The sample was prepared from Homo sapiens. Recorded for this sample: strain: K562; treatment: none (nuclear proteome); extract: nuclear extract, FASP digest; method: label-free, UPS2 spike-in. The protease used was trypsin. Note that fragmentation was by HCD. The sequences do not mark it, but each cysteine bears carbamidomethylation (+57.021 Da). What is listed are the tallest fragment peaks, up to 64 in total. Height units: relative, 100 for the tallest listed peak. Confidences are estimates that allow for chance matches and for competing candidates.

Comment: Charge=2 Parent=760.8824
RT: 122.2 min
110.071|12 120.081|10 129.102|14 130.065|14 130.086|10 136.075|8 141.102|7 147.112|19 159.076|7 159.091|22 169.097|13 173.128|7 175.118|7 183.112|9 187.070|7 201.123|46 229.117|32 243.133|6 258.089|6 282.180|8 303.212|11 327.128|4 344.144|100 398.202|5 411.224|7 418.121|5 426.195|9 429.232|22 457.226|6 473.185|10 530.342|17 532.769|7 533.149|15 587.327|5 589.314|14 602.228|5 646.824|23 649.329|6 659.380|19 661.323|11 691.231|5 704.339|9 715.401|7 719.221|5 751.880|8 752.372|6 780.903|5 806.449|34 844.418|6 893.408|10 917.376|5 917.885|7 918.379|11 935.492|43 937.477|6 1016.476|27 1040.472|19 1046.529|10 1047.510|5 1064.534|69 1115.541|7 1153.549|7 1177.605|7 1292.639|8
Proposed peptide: LDDIEEFENIRK
Chance of being right: 0.99
PTMs: none
Formula: C66H105N17O24
Calculated mass: 1519.7518 Da
Error: -1.0 ppm
Share of listed intensity explained: 63%
Protein match: Anaphase-promoting complex subunit CDC26 (CDC26, Q8NHZ8)
Taxon: Homo sapiens
Order not fixed by the main ion series: N9-I10
Identified fragments:
147.112,y1 +K
303.212,y2 +R
530.342,y4 +NI
659.380,y5 +E
806.449,y6 +F
935.492,y7 +E
1064.534,y8 +E
532.769,y8(2+)
1177.605,y9 +I
589.314,y9(2+)
1292.639,y10 +D
646.824,y10(2+)
704.339,y11(2+) +D
229.117,b2 +LD
344.144,b3 +D
457.226,b4 +I
129.102,y1-H2O
130.086,y1-NH3
1046.529,y8-H2O
1047.510,y8-NH3
201.123,a2
429.232,a4
751.880,p-H2O(2+)
752.372,p-NH3(2+)
243.133,int(IE)
473.185,int(DDIE)
120.081,imm F